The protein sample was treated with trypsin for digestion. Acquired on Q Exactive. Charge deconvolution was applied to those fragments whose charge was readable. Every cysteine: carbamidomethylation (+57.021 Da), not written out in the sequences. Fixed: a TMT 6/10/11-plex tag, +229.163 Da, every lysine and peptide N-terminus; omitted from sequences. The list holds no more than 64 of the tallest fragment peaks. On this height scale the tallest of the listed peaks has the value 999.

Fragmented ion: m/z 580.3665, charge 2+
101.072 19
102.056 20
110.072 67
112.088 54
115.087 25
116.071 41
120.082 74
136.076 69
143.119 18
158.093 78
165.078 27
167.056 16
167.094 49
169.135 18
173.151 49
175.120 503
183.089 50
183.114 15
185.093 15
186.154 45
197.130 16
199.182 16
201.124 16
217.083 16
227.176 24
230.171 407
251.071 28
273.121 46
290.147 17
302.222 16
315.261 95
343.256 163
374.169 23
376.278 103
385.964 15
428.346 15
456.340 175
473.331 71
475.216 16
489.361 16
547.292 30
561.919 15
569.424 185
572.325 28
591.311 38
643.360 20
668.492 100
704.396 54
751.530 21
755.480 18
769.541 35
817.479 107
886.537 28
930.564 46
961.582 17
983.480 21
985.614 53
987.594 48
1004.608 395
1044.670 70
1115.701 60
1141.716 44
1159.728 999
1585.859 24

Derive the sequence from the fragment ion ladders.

Given a precursor m/z of 580.3665 and a charge of 2+, the neutral mass equals 1158.718 Da.

Here is the y series, read from the C-terminus and starting from water plus a proton (19.018):
y1 175.120: +156.102 = R
y2 290.147: +115.027 = D
y 591.311: +301.164 = a stretch of undetermined residues
y 704.396: +113.085 = L/I
y 817.479: +113.083 = L/I
From the last y ion to the whole peptide (MH+): 342.25 = L/I with the terminal +229.16

b-ion series, N-terminus onward, starting at 1.007 (a proton):
b1 343.256: +342.249 = L/I with the terminal +229.16
b2 456.340: +113.084 = L/I
b3 569.424: +113.084 = L/I
b4 668.492: +99.068 = V
b5 769.541: +101.049 = T
b7 985.614: +216.073 = a gap, perhaps D + T, or E + S
Gap from the last b ion to MH+ - H2O: 156.10 = R

Joining the ladders at b 769.541 and y 290.147: 101.04 = T

matched_peptide = LLIVTTDR; calculated_mass = 1158.718 Da. The ladders do not distinguish L from I.

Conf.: 99%
Peak assignments: y1 (175.12) | y2 (290.15) | y5 (591.31) | y6 (704.40) | y7 (817.48) | b1 (343.26) | b2 (456.34) | b3 (569.42) | b4 (668.49) | b5 (769.54) | b7 (985.61) | y1-NH3 (158.09) | y2-NH3 (273.12) | y3-NH3 (374.17) | y4-NH3 (475.22) | b5-H2O (751.53) | a1 (315.26) | a2 (428.35) | precursor (1159.73) | Imm-R-NH3 (112.09) | whole tag (230.17)